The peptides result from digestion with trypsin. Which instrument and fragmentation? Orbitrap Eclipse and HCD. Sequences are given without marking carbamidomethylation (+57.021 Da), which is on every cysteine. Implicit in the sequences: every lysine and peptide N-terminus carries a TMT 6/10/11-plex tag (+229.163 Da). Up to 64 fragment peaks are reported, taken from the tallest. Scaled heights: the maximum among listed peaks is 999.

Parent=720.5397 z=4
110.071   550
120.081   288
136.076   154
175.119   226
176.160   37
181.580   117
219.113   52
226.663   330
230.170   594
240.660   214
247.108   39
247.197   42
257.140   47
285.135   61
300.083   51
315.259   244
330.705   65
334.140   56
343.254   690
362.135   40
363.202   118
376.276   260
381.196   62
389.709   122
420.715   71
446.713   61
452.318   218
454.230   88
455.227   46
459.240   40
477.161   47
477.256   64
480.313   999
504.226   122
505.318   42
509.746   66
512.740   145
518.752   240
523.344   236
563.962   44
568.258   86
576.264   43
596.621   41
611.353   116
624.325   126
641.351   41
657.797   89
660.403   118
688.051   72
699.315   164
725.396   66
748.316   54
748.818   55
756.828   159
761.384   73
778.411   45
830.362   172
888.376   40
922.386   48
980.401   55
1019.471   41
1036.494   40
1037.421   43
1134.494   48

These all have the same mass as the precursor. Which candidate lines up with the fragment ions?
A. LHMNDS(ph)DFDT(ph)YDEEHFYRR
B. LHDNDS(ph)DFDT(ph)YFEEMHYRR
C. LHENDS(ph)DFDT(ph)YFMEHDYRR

A, which is LHMNDS(ph)DFDT(ph)YDEEHFYRR.

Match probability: 99%
Fragment assignments: 480.313 b2, 343.254 b1, 230.170 cleaved tag, 110.071 Imm-H, 120.081 Imm-F, 315.259 a1, 518.752 y7++, 175.119 y1, 452.318 a2, 240.660 b2++, 830.362 y12-H3PO4++, 699.315 y10-H3PO4++, 756.828 y11-H3PO4++, 136.076 Imm-Y, 512.740 b7-H3PO4++, 624.325 y4-NH3, 389.709 y5++, 363.202 b4++, 611.353 b3, 657.797 y9++, 454.230 y6++, 761.384 y5-NH3, 420.715 b5++, 509.746 y7-H2O++, 725.396 b4, 477.256 y3-NH3, 381.196 y5-NH3++, 285.135 internal-HF, 1134.494 y8-NH3, 257.140 internal-HF-CO, 455.227 b6-H3PO4++, 778.411 y5, 576.264 y8++, 641.351 y4, 1019.471 y7-NH3, 1036.494 y7